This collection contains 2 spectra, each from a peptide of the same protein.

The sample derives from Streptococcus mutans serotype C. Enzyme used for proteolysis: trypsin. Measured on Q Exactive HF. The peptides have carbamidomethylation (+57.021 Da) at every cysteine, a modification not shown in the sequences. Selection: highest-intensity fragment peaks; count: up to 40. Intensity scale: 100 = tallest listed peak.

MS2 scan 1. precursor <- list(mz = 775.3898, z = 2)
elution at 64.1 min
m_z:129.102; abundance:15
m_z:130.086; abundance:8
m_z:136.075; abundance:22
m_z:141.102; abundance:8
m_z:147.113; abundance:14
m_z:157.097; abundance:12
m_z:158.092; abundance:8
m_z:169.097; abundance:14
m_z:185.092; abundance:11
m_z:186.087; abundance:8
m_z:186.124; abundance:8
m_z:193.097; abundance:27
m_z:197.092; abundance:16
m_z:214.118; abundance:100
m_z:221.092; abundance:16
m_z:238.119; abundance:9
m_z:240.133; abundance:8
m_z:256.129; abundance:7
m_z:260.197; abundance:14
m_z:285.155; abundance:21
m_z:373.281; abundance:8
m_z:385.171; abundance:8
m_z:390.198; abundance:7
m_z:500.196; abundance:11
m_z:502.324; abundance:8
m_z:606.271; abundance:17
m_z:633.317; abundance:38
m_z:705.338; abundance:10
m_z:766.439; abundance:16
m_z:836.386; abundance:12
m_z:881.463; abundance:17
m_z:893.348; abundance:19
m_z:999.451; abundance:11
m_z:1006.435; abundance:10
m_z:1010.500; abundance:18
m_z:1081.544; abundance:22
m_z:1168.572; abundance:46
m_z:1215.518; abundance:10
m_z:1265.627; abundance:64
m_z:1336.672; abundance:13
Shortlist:
* VNAPSAEDTYEILK [confident]
Identified fragments:
m_z:129.102; abundance:15; ion:y1-H2O
m_z:130.086; abundance:8; ion:y1-NH3
m_z:136.075; abundance:22; ion:imm Y
m_z:141.102; abundance:8; ion:internal-AP-CO
m_z:147.113; abundance:14; ion:y1
m_z:157.097; abundance:12; ion:internal-PS-CO
m_z:158.092; abundance:8; ion:internal-NA-CO
m_z:169.097; abundance:14; ion:internal-AP
m_z:185.092; abundance:11; ion:internal-PS
m_z:186.087; abundance:8; ion:internal-NA
m_z:186.124; abundance:8; ion:a2
m_z:193.097; abundance:27; ion:unknown
m_z:197.092; abundance:16; ion:b2-NH3
m_z:214.118; abundance:100; ion:b2
m_z:221.092; abundance:16; ion:unknown
m_z:238.119; abundance:9; ion:internal-APS-H2O
m_z:240.133; abundance:8; ion:unknown
m_z:256.129; abundance:7; ion:internal-APS
m_z:260.197; abundance:14; ion:y2
m_z:285.155; abundance:21; ion:b3
m_z:373.281; abundance:8; ion:y3
m_z:385.171; abundance:8; ion:internal-PSAE
m_z:390.198; abundance:7; ion:unknown
m_z:500.196; abundance:11; ion:internal-PSAED
m_z:502.324; abundance:8; ion:y4
m_z:606.271; abundance:17; ion:unknown
m_z:633.317; abundance:38; ion:y11^2
m_z:705.338; abundance:10; ion:unknown
m_z:766.439; abundance:16; ion:y6
m_z:836.386; abundance:12; ion:unknown
m_z:881.463; abundance:17; ion:y7
m_z:893.348; abundance:19; ion:unknown
m_z:999.451; abundance:11; ion:unknown
m_z:1006.435; abundance:10; ion:unknown
m_z:1010.500; abundance:18; ion:y8
m_z:1081.544; abundance:22; ion:y9
m_z:1168.572; abundance:46; ion:y10
m_z:1215.518; abundance:10; ion:unknown
m_z:1265.627; abundance:64; ion:y11
m_z:1336.672; abundance:13; ion:y12
Probable second peptide in the scan: GYLSQYMVTDNEK/2 at m/z 774.36, with b2 221.092, y3 390.198, y5 606.271, y6 705.338, y7 836.386, y8 999.451

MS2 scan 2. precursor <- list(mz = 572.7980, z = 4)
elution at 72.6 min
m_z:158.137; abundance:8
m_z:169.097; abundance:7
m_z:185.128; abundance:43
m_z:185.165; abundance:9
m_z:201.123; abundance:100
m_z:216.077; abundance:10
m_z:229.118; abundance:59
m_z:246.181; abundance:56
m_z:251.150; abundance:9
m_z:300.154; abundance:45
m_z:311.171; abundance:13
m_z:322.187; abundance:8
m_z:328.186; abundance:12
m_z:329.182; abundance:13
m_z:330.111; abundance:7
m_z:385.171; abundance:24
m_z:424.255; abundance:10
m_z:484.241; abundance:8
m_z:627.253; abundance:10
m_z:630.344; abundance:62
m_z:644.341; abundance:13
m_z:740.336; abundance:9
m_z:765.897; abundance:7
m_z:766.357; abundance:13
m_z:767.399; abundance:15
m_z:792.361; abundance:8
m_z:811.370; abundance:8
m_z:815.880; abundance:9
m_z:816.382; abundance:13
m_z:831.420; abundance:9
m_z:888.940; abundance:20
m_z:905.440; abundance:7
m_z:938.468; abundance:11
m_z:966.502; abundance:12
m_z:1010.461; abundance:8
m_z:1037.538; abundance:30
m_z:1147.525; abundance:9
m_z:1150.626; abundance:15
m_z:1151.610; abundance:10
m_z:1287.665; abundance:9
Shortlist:
* AIDLVDMTAAHLAAQHPATDVK [confident]
Identified fragments:
m_z:158.137; abundance:8; ion:unknown
m_z:169.097; abundance:7; ion:internal-PA
m_z:185.128; abundance:43; ion:b2
m_z:185.165; abundance:9; ion:unknown
m_z:201.123; abundance:100; ion:internal-ID-CO
m_z:216.077; abundance:10; ion:unknown
m_z:229.118; abundance:59; ion:internal-ID
m_z:246.181; abundance:56; ion:y2
m_z:251.150; abundance:9; ion:internal-HL
m_z:300.154; abundance:45; ion:b3
m_z:311.171; abundance:13; ion:unknown
m_z:322.187; abundance:8; ion:internal-AHL
m_z:328.186; abundance:12; ion:internal-DLV
m_z:329.182; abundance:13; ion:unknown
m_z:330.111; abundance:7; ion:unknown
m_z:385.171; abundance:24; ion:internal-PATD
m_z:424.255; abundance:10; ion:unknown
m_z:484.241; abundance:8; ion:internal-PATDV
m_z:627.253; abundance:10; ion:unknown
m_z:630.344; abundance:62; ion:y6
m_z:644.341; abundance:13; ion:y12^2
m_z:740.336; abundance:9; ion:unknown
m_z:765.897; abundance:7; ion:y15^2
m_z:766.357; abundance:13; ion:unknown
m_z:767.399; abundance:15; ion:y7
m_z:792.361; abundance:8; ion:unknown
m_z:811.370; abundance:8; ion:unknown
m_z:815.880; abundance:9; ion:unknown
m_z:816.382; abundance:13; ion:unknown
m_z:831.420; abundance:9; ion:y16^2
m_z:888.940; abundance:20; ion:y17^2
m_z:905.440; abundance:7; ion:b18-NH3^2
m_z:938.468; abundance:11; ion:y18^2
m_z:966.502; abundance:12; ion:y9
m_z:1010.461; abundance:8; ion:unknown
m_z:1037.538; abundance:30; ion:y10
m_z:1147.525; abundance:9; ion:unknown
m_z:1150.626; abundance:15; ion:y11
m_z:1151.610; abundance:10; ion:unknown
m_z:1287.665; abundance:9; ion:y12

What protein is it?
ATP-dependent Clp protease ATP-binding subunit (IGS65_003420, A0AAX1K4C1).

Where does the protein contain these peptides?
VNAPSAEDTYEILK (256-269), AIDLVDMTAAHLAAQHPATDVK (308-329).

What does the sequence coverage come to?
They cover 36 of 701 residues (5%).